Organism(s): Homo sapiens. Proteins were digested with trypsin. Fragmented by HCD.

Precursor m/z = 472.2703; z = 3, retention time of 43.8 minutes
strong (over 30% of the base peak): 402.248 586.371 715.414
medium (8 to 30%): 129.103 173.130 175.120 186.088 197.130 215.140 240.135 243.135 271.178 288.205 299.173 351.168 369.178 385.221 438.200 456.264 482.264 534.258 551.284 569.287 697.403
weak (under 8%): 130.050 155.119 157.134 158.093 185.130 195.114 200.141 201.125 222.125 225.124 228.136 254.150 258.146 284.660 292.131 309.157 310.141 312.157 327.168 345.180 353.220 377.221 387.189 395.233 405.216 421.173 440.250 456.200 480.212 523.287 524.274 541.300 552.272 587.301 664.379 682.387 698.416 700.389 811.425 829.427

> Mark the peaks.
LA-CO internal	157.134
y1-NH3	158.093
LS-CO internal	173.130
y1	175.120
LA internal	185.130
AN internal	186.088
NI-CO internal	200.141
LS internal	201.125
EL-CO internal	215.140
EL-H2O internal	225.124
NI internal	228.136
b2-H2O	240.135
EL internal	243.135
b2	258.146
y2-NH3	271.178
y2	288.205
LAN internal	299.173
b3-H2O	369.178
y3-NH3	385.221
b3	387.189
y3	402.248
y4-NH3	456.264
b4-H2O	482.264
y5	586.371
b5	587.301
b6-H2O	682.387
y6-H2O	697.403
b6	700.389
y6	715.414
b7-H2O	811.425
b7	829.427

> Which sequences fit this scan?
EKELSIELANIR (99%)

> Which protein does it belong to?
Microtubule-associated tumor suppressor candidate 2 (MTUS2, Q5JR59), residues 1047 to 1058.

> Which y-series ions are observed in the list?
y1, y2, y3, y5 and y6.

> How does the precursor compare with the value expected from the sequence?
Theory gives m/z 472.2682; the error is then +4.5 ppm.